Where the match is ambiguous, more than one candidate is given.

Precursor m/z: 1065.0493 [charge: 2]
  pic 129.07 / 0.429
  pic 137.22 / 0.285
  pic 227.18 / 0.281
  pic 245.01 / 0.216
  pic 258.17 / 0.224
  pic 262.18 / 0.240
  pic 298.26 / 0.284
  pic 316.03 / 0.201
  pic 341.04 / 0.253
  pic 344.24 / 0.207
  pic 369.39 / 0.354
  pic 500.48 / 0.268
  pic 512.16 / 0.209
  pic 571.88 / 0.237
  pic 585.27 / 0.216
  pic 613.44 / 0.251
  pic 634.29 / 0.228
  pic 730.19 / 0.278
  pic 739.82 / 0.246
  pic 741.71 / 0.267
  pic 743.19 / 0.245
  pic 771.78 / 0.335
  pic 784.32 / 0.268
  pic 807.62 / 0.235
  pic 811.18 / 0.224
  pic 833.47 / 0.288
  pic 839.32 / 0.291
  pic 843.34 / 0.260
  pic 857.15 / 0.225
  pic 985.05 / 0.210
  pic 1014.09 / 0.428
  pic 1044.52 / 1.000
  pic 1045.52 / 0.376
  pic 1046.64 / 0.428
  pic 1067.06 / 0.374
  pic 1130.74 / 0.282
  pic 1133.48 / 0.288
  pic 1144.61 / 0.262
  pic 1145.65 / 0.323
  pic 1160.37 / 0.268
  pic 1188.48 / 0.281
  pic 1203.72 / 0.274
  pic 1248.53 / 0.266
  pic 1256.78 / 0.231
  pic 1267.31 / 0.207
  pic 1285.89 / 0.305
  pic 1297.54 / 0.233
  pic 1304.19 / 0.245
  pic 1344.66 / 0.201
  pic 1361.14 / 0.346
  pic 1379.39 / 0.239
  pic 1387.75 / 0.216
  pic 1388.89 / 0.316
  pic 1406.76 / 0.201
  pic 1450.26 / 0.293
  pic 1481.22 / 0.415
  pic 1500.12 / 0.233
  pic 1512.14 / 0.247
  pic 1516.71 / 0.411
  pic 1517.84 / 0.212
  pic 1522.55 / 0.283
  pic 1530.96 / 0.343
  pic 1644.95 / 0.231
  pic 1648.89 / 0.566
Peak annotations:
843.34  y8
1044.52  y11
1387.75  y14
1516.71  y15
227.18  b2
298.26  b3
369.39  b4
613.44  b6
839.32  b8-H2O
585.27  a6
1045.52  y11 iso1
1517.84  y15 iso1
Call: LLAALMEDEVGSGENLLGAAR 0.90
Mods: none
Calculated monoisotopic mass: 2128.0834 Da
Backbone bonds with an ion: 7 of 20
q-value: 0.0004
Observed mass: 2128.084 Da

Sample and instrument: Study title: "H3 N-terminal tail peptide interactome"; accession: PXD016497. Sample source (organism): Xenopus laevis. Recorded for this sample: material: egg extract; extract: biotinylated H3.3 N-terminal tail peptide pull-down, streptavidin beads. Enzyme used for proteolysis: trypsin. Which instrument and fragmentation? Orbitrap Fusion and HCD. MS2 resolution: low (0.5 m/z tolerance).